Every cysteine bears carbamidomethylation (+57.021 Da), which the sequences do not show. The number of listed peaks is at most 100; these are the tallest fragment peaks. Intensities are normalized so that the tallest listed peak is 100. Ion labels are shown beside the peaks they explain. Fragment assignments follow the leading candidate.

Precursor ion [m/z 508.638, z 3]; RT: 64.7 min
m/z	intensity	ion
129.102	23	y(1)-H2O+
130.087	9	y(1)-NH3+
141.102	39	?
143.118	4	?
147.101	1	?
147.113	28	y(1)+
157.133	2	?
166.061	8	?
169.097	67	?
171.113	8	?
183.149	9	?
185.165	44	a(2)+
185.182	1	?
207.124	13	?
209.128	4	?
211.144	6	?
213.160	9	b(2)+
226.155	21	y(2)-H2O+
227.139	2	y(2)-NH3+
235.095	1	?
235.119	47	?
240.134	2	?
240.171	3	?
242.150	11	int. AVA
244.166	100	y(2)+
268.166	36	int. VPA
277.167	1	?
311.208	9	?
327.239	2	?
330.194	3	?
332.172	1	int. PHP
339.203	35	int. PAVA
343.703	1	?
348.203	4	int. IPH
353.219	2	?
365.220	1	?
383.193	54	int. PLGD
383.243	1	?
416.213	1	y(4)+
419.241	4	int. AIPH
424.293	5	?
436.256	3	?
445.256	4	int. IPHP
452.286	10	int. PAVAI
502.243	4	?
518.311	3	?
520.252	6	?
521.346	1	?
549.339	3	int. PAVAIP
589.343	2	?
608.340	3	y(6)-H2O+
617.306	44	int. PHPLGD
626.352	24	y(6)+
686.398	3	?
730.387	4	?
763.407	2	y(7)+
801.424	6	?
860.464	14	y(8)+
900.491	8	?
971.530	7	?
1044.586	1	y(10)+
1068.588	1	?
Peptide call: IVPAVAIPHPLGDPK, very strong
Matched intensity: 63% | Backbone bonds with an ion: 8 of 14 | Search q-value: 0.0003 | Protein: Glycine reductase complex selenoprotein GrdB2 (grdB-2, Q73KU8) | Residues: 386-400 | Species: Treponema denticola

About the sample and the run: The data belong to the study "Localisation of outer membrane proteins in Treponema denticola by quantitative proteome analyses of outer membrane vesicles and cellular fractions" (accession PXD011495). Sample source (organism): Treponema denticola ATCC 35405. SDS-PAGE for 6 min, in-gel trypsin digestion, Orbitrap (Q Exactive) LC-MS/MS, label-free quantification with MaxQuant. Sample details: strain: ATCC 35405. The sample was digested using trypsin. The mass spectrometer used was Q Exactive, with HCD as the fragmentation method.